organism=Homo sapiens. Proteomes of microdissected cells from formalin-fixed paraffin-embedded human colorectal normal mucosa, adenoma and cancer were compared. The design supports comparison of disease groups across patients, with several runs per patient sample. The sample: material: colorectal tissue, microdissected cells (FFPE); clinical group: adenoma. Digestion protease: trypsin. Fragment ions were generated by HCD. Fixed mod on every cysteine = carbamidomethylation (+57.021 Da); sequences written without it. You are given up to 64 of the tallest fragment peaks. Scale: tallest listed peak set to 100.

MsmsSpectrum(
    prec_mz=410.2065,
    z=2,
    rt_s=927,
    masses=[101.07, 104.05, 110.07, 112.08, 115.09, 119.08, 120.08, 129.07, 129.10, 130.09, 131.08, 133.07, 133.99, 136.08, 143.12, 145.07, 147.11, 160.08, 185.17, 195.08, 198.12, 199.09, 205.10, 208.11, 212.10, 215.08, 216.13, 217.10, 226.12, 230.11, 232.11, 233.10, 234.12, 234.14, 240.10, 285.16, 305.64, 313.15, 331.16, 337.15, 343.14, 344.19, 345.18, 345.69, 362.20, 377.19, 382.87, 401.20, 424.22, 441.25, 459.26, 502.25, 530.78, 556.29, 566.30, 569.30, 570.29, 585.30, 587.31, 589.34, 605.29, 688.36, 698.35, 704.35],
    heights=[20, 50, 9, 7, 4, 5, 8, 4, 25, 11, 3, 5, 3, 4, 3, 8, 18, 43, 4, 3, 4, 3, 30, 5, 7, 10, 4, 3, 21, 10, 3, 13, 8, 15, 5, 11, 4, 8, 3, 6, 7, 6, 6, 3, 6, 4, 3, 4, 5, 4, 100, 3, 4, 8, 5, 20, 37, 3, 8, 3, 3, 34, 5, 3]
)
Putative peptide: MTQPQSK
How sure: firm, 99%
Modifications: none | Error: +3.4 ppm | Bonds covered: 6 of 6 | From protein: NF-kappa-B inhibitor-interacting Ras-like protein 2 (NKIRAS2, Q9NYR9) | Residues: 168-174 | Protein's organism: Homo sapiens | Neutral mass: 818.398 Da | Residues whose order the peaks leave open: none
Annotation: 147.11 (y1+), 234.14 (y2+), 362.20 (y3+), 459.26 (y4+), 587.31 (y5+), 688.36 (y6+), 233.10 (b2+), 129.10 (y1-H2O+), 130.09 (y1-NH3+), 216.13 (y2-H2O+), 344.19 (y3-H2O+), 345.18 (y3-NH3+), 441.25 (y4-H2O+), 569.30 (y5-H2O+), 570.29 (y5-NH3+), 285.16 (y5-H2O++), 215.08 (b2-H2O+), 343.14 (b3-H2O+), 205.10 (a2+), 401.20 (precursor-H2O++), 198.12 (int QP-CO), 212.10 (int TQ-H2O), 226.12 (int QP), 230.11 (int TQ), 313.15 (int PQS), 101.07 (Q immonium), 104.05 (M immonium)